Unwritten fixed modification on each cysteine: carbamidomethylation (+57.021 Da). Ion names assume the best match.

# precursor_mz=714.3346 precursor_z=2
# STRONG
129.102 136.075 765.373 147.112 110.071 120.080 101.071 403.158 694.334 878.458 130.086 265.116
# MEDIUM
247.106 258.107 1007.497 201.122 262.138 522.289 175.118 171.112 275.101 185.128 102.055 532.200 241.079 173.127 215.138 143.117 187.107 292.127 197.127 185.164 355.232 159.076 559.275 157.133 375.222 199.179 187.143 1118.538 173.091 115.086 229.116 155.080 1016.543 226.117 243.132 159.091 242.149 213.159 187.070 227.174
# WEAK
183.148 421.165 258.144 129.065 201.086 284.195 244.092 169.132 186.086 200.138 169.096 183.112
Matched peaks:
Imm-Q: 101.071
a(1): 102.055
Imm-F: 120.080
internal AG: 129.065
y(1)-H2O: 129.102
y(1)-NH3: 130.086
Imm-Y: 136.075
y(1): 147.112
internal IA-CO: 157.133
internal IA: 185.128
internal LD-CO: 201.122
internal EI-CO: 215.138
internal LD: 229.116
internal IAG: 242.149
internal EI: 243.132
internal AGD: 244.092
internal QE: 258.107
y(2): 262.138
a(2): 265.116
b(2)-H2O: 275.101
internal YQ: 292.127
y(3): 375.222
b(3)-H2O: 403.158
b(3): 421.165
y(4): 522.289
b(4)-H2O: 532.200
y(10)-H2O++: 559.275
y(6): 694.334
y(7): 765.373
y(8): 878.458
y(9): 1007.497
y(10)-NH3: 1118.538
Call: EYQEIAGDFLDK
Posterior probability: 99%
Error: -4.9 ppm | Intensity explained: 67% | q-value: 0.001 | Residues the ladder does not order: E1-Q3, G7-D8

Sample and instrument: The proteins underwent trypsin digestion. Fragmentation was carried out by HCD, with Q Exactive Plus as the instrument.